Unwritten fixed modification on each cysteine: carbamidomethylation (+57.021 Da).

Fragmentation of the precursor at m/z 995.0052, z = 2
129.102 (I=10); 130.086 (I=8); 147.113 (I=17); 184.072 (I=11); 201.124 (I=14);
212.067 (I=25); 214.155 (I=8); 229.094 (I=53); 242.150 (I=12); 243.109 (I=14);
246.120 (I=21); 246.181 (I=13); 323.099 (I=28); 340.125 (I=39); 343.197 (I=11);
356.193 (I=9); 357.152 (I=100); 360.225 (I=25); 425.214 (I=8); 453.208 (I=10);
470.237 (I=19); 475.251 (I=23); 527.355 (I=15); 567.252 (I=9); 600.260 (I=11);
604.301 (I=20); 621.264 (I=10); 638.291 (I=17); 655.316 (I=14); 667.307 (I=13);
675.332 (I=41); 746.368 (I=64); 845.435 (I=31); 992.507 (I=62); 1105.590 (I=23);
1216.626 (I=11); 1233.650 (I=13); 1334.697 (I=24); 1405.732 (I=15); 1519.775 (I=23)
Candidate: NNQLNATQIFVAAEDNVK
Match probability: 99%
Not ruled out: none
PTMs: none
Formula: C85H137N25O30
Error: -0.2 ppm
Bond coverage: 15 of 17
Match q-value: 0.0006
Measured neutral mass: 1987.996 Da
Order not shown by the fragments: A13-E14
Matched peaks:
* 357.152 = b3
* 746.368 = y7
* 992.507 = y9
* 229.094 = b2
* 675.332 = y6
* 340.125 = b3-NH3
* 845.435 = y8
* 212.067 = b2-NH3
* 360.225 = y3
* 1334.697 = y12
* 475.251 = y4
* 1519.775 = y14
* 1105.590 = y10
* 470.237 = b4
* 147.113 = y1
* 638.291 = b6-NH3
* 1405.732 = y13
* 655.316 = b6
* 243.109 = int NQ
* 1233.650 = y11
* 246.181 = y2
* 242.150 = int QL
* 1216.626 = y11-NH3
* 343.197 = y3-NH3
* 129.102 = y1-H2O
* 453.208 = b4-NH3
* 356.193 = int NQL
* 567.252 = b5-NH3
* 130.086 = y1-NH3
* 214.155 = int QL-CO

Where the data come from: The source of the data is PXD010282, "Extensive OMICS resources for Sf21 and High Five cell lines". The study covers Spodoptera frugiperda and Trichoplusia ni. Sample details: strain: Sf21; material: cells; extract: tryptic peptides, high pH reversed-phase prefractionated; method: MaxQuant Andromeda peak list, HCD FTMS. Digestion of the proteins employed trypsin. Fragment m/z values are singly charged equivalents where a charge could be assigned, and as recorded otherwise.